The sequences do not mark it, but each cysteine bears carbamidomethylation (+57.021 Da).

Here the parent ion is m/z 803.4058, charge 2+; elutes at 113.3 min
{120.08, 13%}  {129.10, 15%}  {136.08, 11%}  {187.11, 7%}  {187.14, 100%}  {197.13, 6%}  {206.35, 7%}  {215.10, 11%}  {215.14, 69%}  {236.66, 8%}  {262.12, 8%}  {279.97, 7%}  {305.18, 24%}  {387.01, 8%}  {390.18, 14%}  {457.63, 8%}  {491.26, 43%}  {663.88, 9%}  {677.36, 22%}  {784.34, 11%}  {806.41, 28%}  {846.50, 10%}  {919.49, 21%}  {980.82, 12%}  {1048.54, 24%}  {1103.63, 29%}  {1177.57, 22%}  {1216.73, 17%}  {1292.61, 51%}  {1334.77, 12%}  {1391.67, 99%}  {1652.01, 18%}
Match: TIVDEELESVWTGK [secure, 99%]
PTMs: none | Molecular formula: C71H112N16O26 | Precursor mass error: +2.3 ppm | Share of listed intensity explained: 73% | Stretches of unproven order: T1-I2, S9-V10, T12-K14
Matched peaks: 187.14 = a2 | 1391.67 = y12 | 215.14 = b2 | 1292.61 = y11 | 491.26 = y4 | 806.41 = y7 | 305.18 = y3 | 1048.54 = y9 | 677.36 = y6 | 1177.57 = y10 | 919.49 = y8 | 129.10 = y1-H2O | 215.10 = int(VD) | 187.11 = y2-NH3 | 197.13 = b2-H2O

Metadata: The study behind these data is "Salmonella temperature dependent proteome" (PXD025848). The sample originates from Salmonella enterica subsp. enterica serovar Typhimurium str. 14028S. Sample conditions: strain: 14028s (NCTC 12023); genotype: wild type; material: whole cell lysate; treatment: growth temperature 20 °C; medium: LB medium. Proteins were proteolysed with trypsin. Spectra were acquired on Q Exactive.